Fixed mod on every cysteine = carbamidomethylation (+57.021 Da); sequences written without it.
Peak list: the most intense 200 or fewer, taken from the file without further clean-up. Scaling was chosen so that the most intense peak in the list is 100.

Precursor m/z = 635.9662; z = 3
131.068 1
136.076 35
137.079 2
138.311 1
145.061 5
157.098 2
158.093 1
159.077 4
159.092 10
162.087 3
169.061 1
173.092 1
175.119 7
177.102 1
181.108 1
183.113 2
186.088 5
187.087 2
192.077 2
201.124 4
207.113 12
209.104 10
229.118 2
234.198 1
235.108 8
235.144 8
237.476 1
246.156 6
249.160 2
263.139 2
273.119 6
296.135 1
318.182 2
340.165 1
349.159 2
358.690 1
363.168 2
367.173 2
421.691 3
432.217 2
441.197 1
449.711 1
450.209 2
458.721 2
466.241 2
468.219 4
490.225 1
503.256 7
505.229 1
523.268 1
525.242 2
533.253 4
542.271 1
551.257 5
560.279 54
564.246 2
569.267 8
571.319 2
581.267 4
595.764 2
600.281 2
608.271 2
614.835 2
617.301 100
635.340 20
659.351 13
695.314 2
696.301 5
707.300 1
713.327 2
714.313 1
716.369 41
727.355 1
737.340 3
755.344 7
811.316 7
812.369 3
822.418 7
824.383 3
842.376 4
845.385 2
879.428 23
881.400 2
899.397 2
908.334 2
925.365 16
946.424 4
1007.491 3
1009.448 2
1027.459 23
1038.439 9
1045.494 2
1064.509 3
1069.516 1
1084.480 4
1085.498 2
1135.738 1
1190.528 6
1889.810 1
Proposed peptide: [+43.0058]-TYPEARHELFNESNR
Conf.: very low, 30%
Other contenders: other (medium, 70%)
Precursor neutral mass: 1904.877 Da
Ion assignments: 136.076 -> imm(Y); 1027.459 -> b8; 879.428 -> y7; 175.119 -> y1; 145.061 -> b1; 1009.448 -> b8-H2O; 137.079 -> imm(Y) 13C; 441.197 -> b7-NH3 2+; 449.711 -> b7 2+; 158.093 -> y1-NH3

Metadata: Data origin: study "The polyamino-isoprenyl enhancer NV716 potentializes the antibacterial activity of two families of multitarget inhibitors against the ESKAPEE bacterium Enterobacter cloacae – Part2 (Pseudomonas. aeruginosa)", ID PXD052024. Sample source (organism): Pseudomonas aeruginosa BWHPSA046. Lysate (1 mg/mL) incubated with CyC32yne 200 µM or DMSO overnight; click reaction with desthiobiotin-PEG3-azide; acetone precipitation; streptavidin enrichment; in-gel trypsin digestion; nanoLC-MS/MS on Q Exactive Plus (HCD). Sample details: strain: PAO1; material: total cell lysate; extract: streptavidin enrichment of desthiobiotin-clicked proteins. The protease here was trypsin. Tandem mass spectra were obtained on Q Exactive Plus. The peak lists were processed by MaxQuant, which moves fragments of known charge to their 1+ m/z.